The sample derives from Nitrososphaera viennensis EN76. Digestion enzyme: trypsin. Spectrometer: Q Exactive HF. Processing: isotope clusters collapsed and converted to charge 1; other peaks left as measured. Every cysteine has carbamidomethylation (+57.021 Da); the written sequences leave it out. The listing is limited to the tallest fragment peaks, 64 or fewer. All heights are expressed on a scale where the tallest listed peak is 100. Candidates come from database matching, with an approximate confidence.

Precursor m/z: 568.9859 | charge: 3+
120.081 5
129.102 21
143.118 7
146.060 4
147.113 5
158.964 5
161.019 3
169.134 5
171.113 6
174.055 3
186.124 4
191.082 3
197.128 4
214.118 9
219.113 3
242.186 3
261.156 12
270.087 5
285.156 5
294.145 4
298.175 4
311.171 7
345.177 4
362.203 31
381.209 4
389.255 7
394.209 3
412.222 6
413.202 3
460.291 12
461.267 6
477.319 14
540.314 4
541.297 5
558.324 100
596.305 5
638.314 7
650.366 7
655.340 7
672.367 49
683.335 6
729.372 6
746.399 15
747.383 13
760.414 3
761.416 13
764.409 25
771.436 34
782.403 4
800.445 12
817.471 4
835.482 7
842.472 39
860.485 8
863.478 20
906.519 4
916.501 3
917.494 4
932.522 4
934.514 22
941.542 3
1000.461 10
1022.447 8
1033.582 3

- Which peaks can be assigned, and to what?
  147.113 = y1 +K | 261.156 = y2 +N | 362.203 = y3 +T | 461.267 = y4 +V | 558.324 = y5 +P | 672.367 = y6 +N | 771.436 = y7 +V | 842.472 = y8 +A | 941.542 = y9 +V | 242.186 = b2 +KL | 389.255 = b3 +F | 460.291 = b4 +A | 650.366 = b5 +W[Trp->Kynurenin] | 764.409 = b6 +N | 863.478 = b7 +V | 934.514 = b8 +A | 1033.582 = b9 +V | 129.102 = y1-H2O | 345.177 = y3-NH3 | 540.314 = y5-H2O | 541.297 = y5-NH3 | 655.340 = y6-NH3 | 186.124 = b3-H2O^2 | 746.399 = b6-H2O | 747.383 = b6-NH3 | 916.501 = b8-H2O | 917.494 = b8-NH3 | 835.482 = a7 | 906.519 = a8 | 143.118 = int VA-CO | 169.134 = int PV-CO | 171.113 = int VA | 197.128 = int PV | 214.118 = int NV | 219.113 = int FA | 285.156 = int NVA | 298.175 = int PVT | 311.171 = int VNP | 412.222 = int NPVT | 120.081 = immonium F

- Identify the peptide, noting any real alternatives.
  1. KLFAW[Trp->Kynurenin]NVAVNPVTNK - good

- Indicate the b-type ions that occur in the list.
  b2, b3, b4, b5, b6, b7, b8 and b9.

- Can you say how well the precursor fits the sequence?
  The theoretical m/z is 568.9859, which gives an error of 0.0 ppm.

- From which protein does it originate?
  40-residue YVTN family beta-propeller repeat protein (NVIE_012200, A0A060HIV7), residues 327 to 341.